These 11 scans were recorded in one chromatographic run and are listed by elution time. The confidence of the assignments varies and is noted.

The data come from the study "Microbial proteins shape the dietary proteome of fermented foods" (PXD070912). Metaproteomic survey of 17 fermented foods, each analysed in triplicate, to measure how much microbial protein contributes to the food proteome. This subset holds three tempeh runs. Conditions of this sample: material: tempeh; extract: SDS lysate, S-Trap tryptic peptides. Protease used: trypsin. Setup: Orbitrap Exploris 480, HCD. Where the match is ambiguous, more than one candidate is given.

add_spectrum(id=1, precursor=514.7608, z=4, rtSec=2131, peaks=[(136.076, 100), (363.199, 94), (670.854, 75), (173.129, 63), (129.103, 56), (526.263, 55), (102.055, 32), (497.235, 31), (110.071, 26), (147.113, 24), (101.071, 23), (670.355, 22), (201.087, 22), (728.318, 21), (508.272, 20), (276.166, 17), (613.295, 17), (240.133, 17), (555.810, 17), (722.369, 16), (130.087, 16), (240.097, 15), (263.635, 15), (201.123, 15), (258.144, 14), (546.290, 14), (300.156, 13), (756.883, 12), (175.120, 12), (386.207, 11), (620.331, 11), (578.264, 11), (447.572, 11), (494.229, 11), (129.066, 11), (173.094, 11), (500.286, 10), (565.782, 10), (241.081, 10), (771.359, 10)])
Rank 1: EAVVGKKEPSTTTN(deam)SYSTR (0.90)
Error: +1.0 ppm | Precursor neutral mass: 2055.014 Da
Annotation:
- a1, 102.055
- immonium Y, 136.076
- a2, 173.094
- y1, 175.120
- b2, 201.087
- int. KE-H2O, 240.133
- int. KE, 258.144
- y4++, 263.635
- y2, 276.166
- b3, 300.156
- y3, 363.199
- y4, 526.263
- y5, 613.295
- b14++, 722.369
- y6, 728.318
- b15-H2O++, 756.883

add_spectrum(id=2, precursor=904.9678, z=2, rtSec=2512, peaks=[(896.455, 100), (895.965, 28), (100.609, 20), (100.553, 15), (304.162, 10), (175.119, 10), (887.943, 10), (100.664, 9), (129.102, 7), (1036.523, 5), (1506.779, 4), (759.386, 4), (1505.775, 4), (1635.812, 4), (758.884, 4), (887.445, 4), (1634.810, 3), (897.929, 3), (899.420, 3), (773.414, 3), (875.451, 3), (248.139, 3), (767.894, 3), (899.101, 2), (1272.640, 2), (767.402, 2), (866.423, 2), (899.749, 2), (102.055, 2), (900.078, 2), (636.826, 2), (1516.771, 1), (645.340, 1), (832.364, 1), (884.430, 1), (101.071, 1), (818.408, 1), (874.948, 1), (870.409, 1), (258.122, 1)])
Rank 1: QFPFPRP(ox)PHQKEER (0.15) / QFPFPRPP(ox)HQKEER (0.15) / QFPFPRPPH(ox)QKEER (0.10)
Precursor neutral mass: 1807.921 Da
Annotation (first sequence):
- a1, 101.071
- immonium E, 102.055
- y1, 175.119
- a2, 248.139
- b2-H2O, 258.122
- y2, 304.162
- y10-NH3++, 636.826
- y10++, 645.340
- y12-NH3++, 758.884
- y12-NH3++ 13C, 759.386
- y12++, 767.402
- b6, 773.414
- parent-H2O++, 895.965
- parent-NH3++, 896.455
- y8, 1036.523
- y10-NH3, 1272.640
- b12, 1505.775
- b12 13C, 1506.779
- y12-NH3, 1516.771
- b13, 1634.810
- b13 13C, 1635.812

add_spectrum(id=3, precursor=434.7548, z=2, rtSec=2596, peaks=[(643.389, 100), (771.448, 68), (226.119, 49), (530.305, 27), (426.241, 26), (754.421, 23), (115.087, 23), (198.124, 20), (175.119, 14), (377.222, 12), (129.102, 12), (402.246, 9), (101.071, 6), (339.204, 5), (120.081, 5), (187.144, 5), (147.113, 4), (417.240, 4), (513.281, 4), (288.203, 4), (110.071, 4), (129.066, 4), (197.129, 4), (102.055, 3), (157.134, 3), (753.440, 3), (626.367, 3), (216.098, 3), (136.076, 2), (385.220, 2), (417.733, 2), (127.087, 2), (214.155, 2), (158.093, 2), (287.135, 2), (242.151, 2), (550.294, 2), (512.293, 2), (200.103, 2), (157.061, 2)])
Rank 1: PQLQNLR (0.99)
Error: +2.8 ppm | Precursor neutral mass: 867.495 Da
Annotation:
- immonium Q, 101.071
- y1-NH3, 158.093
- y1, 175.119
- a2, 198.124
- int. QL-CO, 214.155
- b2, 226.119
- int. QL, 242.151
- y2, 288.203
- b3, 339.204
- y3-NH3, 385.220
- y3, 402.246
- parent-NH3++, 426.241
- y4-H2O, 512.293
- y4-NH3, 513.281
- y4, 530.305
- y5-NH3, 626.367
- y5, 643.389
- y6-NH3, 754.421
- y6, 771.448

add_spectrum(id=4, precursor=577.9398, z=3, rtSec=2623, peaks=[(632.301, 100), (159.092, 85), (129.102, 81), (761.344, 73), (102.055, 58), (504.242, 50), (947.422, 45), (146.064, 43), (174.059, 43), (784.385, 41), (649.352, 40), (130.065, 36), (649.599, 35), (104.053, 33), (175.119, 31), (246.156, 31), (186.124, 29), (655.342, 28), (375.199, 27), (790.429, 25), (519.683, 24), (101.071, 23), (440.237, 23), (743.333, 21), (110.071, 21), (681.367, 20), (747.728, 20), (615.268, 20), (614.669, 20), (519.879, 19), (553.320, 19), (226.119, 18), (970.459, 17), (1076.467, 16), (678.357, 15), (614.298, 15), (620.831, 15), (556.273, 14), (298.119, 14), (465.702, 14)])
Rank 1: GKSPEGVEWEQEEAR at M+1 (0.99)
Precursor neutral mass: 1730.798 Da (M+1 peak)
Annotation:
- immonium Q, 101.071
- immonium E, 102.055
- immonium W, 159.092
- y1, 175.119
- b2, 186.124
- y2, 246.156
- y3, 375.199
- y7-NH3++, 465.702
- y4, 504.242
- b6, 556.273
- y5-NH3, 615.268
- y5, 632.301
- b7, 655.342
- b13++, 743.333
- y6, 761.344
- b8, 784.385
- y7, 947.422
- b9, 970.459
- y8, 1076.467

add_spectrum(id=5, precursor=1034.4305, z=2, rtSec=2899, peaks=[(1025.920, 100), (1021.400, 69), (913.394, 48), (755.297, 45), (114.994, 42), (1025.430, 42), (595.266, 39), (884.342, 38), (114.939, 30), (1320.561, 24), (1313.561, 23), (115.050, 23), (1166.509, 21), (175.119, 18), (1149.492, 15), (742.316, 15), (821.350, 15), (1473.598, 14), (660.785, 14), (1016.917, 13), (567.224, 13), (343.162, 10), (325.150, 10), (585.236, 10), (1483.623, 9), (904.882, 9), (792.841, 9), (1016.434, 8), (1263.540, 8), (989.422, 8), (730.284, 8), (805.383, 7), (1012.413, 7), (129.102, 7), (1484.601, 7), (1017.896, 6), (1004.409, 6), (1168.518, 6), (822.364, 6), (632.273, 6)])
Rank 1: C(pyrocam)VPSGTYGNKHEC(cam)PC(cam)YR (0.75)
Precursor neutral mass: 2066.846 Da
Annotation:
- y1, 175.119
- int. PSGT, 343.162
- b6-H2O, 567.224
- b6, 585.236
- y4, 595.266
- y9++, 632.273
- y10++, 660.785
- b7-H2O, 730.284
- y11++, 742.316
- y5, 755.297
- y12++, 792.841
- y13++, 821.350
- y6, 884.342
- y15-NH3++, 904.882
- y15++, 913.394
- y7, 1021.400
- parent-H2O++, 1025.430
- parent-NH3++, 1025.920
- y8, 1149.492
- b11-H2O, 1166.509
- y9, 1263.540
- b12, 1313.561
- y10, 1320.561
- b13, 1473.598
- y11, 1483.623

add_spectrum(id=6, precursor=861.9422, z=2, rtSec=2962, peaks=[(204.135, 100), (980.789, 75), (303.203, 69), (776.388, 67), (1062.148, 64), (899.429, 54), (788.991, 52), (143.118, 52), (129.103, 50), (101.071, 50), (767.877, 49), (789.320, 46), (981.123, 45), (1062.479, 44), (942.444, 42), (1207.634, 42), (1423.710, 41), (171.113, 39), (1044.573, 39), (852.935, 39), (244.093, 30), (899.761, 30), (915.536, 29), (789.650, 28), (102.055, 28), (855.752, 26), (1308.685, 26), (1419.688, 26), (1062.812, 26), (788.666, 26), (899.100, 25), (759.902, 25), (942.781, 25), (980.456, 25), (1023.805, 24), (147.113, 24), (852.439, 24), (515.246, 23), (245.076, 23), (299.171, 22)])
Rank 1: AVQDTYENAKEAVVGK at M+1 (0.99)
Precursor neutral mass: 1721.870 Da (M+1 peak)
Annotation:
- immonium Q, 101.071
- immonium E, 102.055
- y1-H2O, 129.103
- a2, 143.118
- y1, 147.113
- b2, 171.113
- y2, 204.135
- int. QD, 244.093
- b3, 299.171
- y3, 303.203
- b5, 515.246
- y14-NH3++, 767.877
- y14++, 776.388
- parent-H2O++, 852.439
- parent-NH3++, 852.935
- y9, 915.536
- y10, 1044.573
- y11, 1207.634
- y12, 1308.685
- b13, 1419.688
- y13, 1423.710

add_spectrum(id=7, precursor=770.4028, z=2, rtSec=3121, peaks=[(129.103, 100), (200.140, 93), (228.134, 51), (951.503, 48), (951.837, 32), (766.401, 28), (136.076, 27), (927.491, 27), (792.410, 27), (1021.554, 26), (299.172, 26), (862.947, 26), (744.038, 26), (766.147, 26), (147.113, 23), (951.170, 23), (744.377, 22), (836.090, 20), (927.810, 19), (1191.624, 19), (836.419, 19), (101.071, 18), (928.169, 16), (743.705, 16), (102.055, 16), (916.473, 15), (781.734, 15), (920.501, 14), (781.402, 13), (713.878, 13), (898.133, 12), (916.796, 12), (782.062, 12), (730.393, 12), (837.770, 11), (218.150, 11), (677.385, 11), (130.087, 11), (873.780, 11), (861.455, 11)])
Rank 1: QGYAVTKDTISSAAK (0.90)
Error: -1.9 ppm | Precursor neutral mass: 1538.791 Da
Annotation:
- a1, 101.071
- y1-H2O, 129.103
- y1-NH3, 130.087
- immonium Y, 136.076
- y1, 147.113
- y2-H2O, 200.140
- y2, 218.150
- y7, 677.385
- b7-H2O, 730.393
- y8, 792.410
- y9, 920.501
- y10, 1021.554

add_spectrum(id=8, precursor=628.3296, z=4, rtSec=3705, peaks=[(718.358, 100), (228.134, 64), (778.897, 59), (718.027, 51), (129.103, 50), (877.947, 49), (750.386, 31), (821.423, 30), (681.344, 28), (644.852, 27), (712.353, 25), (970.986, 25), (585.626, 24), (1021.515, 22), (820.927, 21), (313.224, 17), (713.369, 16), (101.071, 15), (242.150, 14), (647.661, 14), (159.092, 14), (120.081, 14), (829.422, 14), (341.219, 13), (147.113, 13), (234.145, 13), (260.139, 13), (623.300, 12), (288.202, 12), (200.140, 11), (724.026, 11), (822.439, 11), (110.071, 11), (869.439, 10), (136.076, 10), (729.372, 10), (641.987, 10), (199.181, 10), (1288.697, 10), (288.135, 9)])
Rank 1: GGLIQTWNSQHPELKC(cam)AGVTVSK (0.98)
Error: +5.8 ppm | Precursor neutral mass: 2509.289 Da
Annotation:
- immonium Q, 101.071
- immonium H, 110.071
- y1-H2O, 129.103
- y1, 147.113
- immonium W, 159.092
- a3, 200.140
- b3, 228.134
- y2, 234.145
- int. IQ, 242.150
- int. TW-CO, 260.139
- int. TW, 288.135
- a4, 313.224
- b4, 341.219
- y12++, 644.852
- y17+++, 647.661
- y18+++, 681.344
- y19+++, 724.026
- y15++, 820.927
- y8, 821.423
- y16-NH3++, 869.439
- y16++, 877.947
- y17++, 970.986
- y18++, 1021.515
- y12, 1288.697

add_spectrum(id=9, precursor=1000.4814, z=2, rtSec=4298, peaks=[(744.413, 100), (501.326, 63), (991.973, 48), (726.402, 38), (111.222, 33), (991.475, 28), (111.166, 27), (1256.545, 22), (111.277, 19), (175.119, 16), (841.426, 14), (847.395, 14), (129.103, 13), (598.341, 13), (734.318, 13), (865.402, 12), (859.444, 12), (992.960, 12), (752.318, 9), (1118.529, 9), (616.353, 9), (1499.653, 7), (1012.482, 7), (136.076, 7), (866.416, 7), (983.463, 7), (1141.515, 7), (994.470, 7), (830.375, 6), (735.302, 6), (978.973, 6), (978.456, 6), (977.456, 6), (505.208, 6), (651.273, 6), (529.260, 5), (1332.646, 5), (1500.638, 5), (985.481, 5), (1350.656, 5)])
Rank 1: SSNSFQTLFEN(deam)QN(deam)GRIR (0.98)
Error: +4.4 ppm | Precursor neutral mass: 1998.948 Da
Annotation:
- y1, 175.119
- y4, 501.326
- b5-H2O, 505.208
- y5, 616.353
- b6, 651.273
- b7-H2O, 734.318
- b7-NH3, 735.302
- y6, 744.413
- b7, 752.318
- b8-H2O, 847.395
- y7, 859.444
- b8, 865.402
- parent-H2O++, 991.475
- parent-NH3++, 991.973
- b9-H2O, 994.470
- b9, 1012.482
- y9-NH3, 1118.529
- b10, 1141.515
- b11, 1256.545
- y11-NH3, 1332.646
- b13, 1499.653

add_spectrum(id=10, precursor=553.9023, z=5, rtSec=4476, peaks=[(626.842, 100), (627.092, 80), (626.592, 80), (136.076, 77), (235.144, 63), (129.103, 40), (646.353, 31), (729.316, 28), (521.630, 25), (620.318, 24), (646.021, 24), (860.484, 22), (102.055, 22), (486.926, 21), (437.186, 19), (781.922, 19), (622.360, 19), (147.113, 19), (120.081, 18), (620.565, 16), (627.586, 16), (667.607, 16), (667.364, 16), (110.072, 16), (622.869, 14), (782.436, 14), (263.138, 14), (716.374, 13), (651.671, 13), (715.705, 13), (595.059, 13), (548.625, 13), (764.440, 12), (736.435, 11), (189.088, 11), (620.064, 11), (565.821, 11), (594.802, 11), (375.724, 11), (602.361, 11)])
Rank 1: VYPENKVPSLEHN(deam)GKVLGESLDLVK (0.30) / VYPEN(deam)KVPSLEHNGKVLGESLDLVK (0.05) / VYPENKVPSLEHNGKVLGESLDLVK at M+1 (0.05)
Precursor neutral mass: 2764.475 Da
Annotation (first sequence):
- immonium E, 102.055
- immonium H, 110.072
- y1-H2O, 129.103
- immonium Y, 136.076
- y1, 147.113
- a2, 235.144
- b2, 263.138
- b11-NH3++, 620.318
- y18+++, 646.021
- y18+++ 13C, 646.353
- y8, 860.484

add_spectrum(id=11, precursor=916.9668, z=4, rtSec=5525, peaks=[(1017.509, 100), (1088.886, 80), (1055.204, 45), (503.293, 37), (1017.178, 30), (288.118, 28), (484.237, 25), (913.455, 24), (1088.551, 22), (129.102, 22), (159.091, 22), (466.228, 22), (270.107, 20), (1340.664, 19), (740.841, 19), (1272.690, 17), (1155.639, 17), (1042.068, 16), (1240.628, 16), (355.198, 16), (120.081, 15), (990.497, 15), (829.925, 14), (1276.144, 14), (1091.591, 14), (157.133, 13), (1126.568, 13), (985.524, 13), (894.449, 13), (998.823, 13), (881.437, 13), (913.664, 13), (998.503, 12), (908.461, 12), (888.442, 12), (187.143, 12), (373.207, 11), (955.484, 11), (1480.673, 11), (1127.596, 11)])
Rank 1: ESAITIGEALEATAQTVGHKPVDQ(deam)SDASAIQAAEVR (0.30) / ESAITIGEALEATAQTVGHKPVDQSDASAIQ(deam)AAEVR (0.30) / ESAITIGEALEATAQTVGHKPVDQSDASAIQAAEVR(cit) (0.10)
Precursor neutral mass: 3663.838 Da
Annotation (first sequence):
- b3-H2O, 270.107
- b3, 288.118
- int. SAIT, 373.207
- b5-H2O, 484.237
- y28+++, 955.484
- b10, 985.524
- y19++, 990.497
- y29+++, 998.503
- y30+++, 1017.509
- y31+++, 1055.204
- y32+++, 1088.886
- y24++, 1240.628
- y25++, 1276.144
- y26++, 1340.664